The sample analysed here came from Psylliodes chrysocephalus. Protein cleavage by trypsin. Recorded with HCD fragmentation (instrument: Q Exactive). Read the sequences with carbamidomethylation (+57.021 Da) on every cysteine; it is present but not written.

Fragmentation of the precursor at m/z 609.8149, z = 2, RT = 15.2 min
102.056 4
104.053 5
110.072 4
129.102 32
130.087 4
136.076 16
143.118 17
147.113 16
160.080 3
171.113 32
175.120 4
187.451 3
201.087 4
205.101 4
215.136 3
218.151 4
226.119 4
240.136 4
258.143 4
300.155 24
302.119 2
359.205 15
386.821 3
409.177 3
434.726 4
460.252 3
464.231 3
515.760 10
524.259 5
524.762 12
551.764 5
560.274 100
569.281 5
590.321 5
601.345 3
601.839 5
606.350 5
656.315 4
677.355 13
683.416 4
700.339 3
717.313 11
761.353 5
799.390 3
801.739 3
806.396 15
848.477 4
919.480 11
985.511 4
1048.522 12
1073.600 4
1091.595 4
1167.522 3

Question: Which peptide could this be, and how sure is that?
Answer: VAELESAEKDK
Match probability: 99%

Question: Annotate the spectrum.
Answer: 102.06 [imm(E)] | 129.10 [y1-H2O] | 130.09 [y1-NH3] | 143.12 [a2] | 147.11 [y1] | 171.11 [b2] | 201.09 [internal AE] | 300.16 [b3] | 515.76 [y9-H2O²⁺] | 524.76 [y9²⁺] | 551.76 [y10-NH3²⁺] | 560.27 [y10²⁺] | 590.32 [y5] | 677.36 [y6] | 700.34 [b7] | 806.40 [y7] | 919.48 [y8] | 1048.52 [y9]

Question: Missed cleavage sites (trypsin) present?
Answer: Count: 1. Location: after K9.